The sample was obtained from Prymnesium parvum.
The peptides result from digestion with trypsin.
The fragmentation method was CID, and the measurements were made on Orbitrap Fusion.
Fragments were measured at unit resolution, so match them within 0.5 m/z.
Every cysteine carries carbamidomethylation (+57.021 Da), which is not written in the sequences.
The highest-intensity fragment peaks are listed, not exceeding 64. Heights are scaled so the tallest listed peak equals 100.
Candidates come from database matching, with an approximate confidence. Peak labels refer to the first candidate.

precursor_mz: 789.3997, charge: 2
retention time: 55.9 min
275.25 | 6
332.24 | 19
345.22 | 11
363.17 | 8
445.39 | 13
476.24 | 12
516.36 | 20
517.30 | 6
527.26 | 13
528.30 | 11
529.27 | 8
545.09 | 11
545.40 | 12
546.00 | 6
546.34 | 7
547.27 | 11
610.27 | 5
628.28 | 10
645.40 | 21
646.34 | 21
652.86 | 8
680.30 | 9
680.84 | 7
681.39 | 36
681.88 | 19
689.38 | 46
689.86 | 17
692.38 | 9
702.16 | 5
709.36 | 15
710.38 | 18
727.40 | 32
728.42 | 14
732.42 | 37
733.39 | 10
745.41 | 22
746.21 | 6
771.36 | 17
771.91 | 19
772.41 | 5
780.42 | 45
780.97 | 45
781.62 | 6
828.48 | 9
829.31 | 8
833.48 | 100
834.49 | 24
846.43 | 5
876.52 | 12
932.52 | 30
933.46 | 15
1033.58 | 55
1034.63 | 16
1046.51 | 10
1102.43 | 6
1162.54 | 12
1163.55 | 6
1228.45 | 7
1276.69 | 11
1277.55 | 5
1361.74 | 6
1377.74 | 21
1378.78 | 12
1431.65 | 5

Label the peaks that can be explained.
[(275.25, "y3 +GAK"), (332.24, "y4 +G"), (445.39, "y5 +L"), (516.36, "y6 +A"), (645.40, "y7 +E"), (732.42, "y8 +S"), (833.48, "y9 +T"), (932.52, "y10 +V"), (1033.58, "y11 +T"), (1162.54, "y12 +E"), (1276.69, "y13 +N"), (1377.74, "y14 +T"), (689.38, "y14 2+"), (545.40, "b5"), (646.34, "b6 +T"), (745.41, "b7 +V"), (846.43, "b8 +T"), (1431.65, "b15"), (527.26, "b5-H2O"), (628.28, "b6-H2O"), (727.40, "b7-H2O"), (828.48, "b8-H2O"), (780.42, "p-H2O 2+"), (733.39, "y8 isotope"), (746.21, "b7 isotope"), (834.49, "y9 isotope"), (1034.63, "y11 isotope"), (1163.55, "y12 isotope"), (1277.55, "y13 isotope"), (1378.78, "y14 isotope")]

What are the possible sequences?
TVTNETVTSEALGGAK
ID confidence: near certain

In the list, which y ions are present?
y3, y4, y5, y6, y7, y8, y9, y10, y11, y12, y13 and y14.

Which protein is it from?
Propionyl-CoA carboxylase beta chain, mitochondrial (AB1Y20_017052, A0AB34I8V5), residues 226 to 241.